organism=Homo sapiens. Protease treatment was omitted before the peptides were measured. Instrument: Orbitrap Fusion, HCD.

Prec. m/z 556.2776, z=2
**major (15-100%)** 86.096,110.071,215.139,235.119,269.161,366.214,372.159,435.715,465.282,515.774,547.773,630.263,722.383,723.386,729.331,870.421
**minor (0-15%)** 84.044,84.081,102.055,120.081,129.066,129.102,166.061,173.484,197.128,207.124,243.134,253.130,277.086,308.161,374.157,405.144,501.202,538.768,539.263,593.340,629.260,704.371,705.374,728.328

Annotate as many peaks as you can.
y2	269.161
y3	366.214
y4	465.282
y5	593.340
y6	722.383
b2	243.134
y6-H2O	704.371
b3-H2O	372.159
b4-H2O	501.202
b5-H2O	629.260
b6-H2O	728.328
a1	102.055
a2	215.139
internal-VP	197.128
internal-PH-CO	207.124
internal-PH	235.119
internal-M[+15.9949]E	277.086
internal-M[+15.9949]EQ	405.144
immonium E-H2O	84.044
immonium L/I	86.096
immonium H	110.071

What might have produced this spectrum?
ELM[+15.9949]EQVPHI
ID confidence: 0.99
Runners-up: none

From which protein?
Serine/threonine-protein phosphatase 4 regulatory subunit 1 (PPP4R1, Q8TF05), residues 105 to 113.